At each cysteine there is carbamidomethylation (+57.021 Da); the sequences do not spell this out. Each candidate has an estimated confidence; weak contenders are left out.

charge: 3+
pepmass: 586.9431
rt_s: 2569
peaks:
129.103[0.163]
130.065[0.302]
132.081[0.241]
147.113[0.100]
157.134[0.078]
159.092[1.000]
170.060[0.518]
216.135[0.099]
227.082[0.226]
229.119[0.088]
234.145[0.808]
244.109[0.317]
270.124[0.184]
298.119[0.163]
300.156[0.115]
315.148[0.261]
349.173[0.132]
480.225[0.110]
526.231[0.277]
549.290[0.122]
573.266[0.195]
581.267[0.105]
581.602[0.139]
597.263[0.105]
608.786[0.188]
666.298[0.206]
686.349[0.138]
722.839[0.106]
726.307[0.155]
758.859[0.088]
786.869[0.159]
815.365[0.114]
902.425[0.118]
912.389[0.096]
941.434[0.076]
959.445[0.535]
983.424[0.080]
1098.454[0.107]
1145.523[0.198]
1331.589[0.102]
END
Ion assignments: 147.113 y1 | 234.145 y2 | 349.173 y3 | 549.290 y5 | 686.349 y6 | 902.425 y8 | 959.445 y9 | 480.225 y9++ | 1145.523 y10 | 573.266 y10++ | 608.786 y11++ | 1331.589 y12 | 666.298 y12++ | 722.839 y13++ | 786.869 y15++ | 244.109 b2 | 315.148 b3 | 129.103 y1-H2O | 216.135 y2-H2O | 941.434 y9-H2O | 581.267 p-NH3+++ | 229.119 ID internal | 300.156 AID internal | 159.092 imm. W | 581.602 p-NH3+++ iso1
Peptide call: WGAIDAWGSEHTVDSK (firm)
Chemical formula: C78H111N21O26 | Mass error: +3.7 ppm | Backbone bonds with an ion: 13 of 15 | Taxon: Homo sapiens

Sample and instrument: Source organism: Homo sapiens. Peptides were fragmented with HCD.